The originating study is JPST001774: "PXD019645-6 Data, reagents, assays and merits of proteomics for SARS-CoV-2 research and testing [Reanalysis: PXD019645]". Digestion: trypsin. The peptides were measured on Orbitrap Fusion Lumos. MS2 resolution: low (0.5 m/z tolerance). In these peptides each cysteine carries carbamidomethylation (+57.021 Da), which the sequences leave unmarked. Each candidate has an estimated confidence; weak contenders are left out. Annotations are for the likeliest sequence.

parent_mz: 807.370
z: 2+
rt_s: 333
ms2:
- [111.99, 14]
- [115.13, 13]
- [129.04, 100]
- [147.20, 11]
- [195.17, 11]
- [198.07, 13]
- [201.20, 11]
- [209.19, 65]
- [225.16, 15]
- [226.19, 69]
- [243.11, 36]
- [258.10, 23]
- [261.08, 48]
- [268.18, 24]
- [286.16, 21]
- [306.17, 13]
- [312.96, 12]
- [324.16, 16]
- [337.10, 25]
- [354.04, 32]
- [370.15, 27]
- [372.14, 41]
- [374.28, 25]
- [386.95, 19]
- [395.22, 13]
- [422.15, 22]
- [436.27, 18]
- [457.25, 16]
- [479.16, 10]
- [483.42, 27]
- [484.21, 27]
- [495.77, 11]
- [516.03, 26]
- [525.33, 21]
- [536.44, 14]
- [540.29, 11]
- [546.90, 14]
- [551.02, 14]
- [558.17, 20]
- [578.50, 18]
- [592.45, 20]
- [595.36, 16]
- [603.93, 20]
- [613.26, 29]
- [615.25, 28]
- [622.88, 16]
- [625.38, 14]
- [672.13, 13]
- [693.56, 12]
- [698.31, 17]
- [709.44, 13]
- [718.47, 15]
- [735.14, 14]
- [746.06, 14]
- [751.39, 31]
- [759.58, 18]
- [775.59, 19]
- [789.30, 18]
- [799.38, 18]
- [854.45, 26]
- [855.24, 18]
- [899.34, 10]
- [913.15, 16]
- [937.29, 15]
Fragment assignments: 147.20 is y1 +K; 261.08 is y2 +N; 374.28 is y3 +I; 799.38 is y6 +M[Oxidation]MM[Oxidation]; 243.11 is b2 +NK; 372.14 is b3 +E; 613.26 is b5 +QL; 129.04 is y1-H2O; 225.16 is b2-H2O; 354.04 is b3-H2O; 595.36 is b5-H2O
Call: NKEQLSDM[Oxidation]MM[Oxidation]INK
Conf.: outside chance
Other contenders: NKEQLSDM[Oxidation]M[Oxidation]MINK [outside chance]; NKEQLSDMM[Oxidation]M[Oxidation]INK [outside chance]
The peaks do not settle the modification site.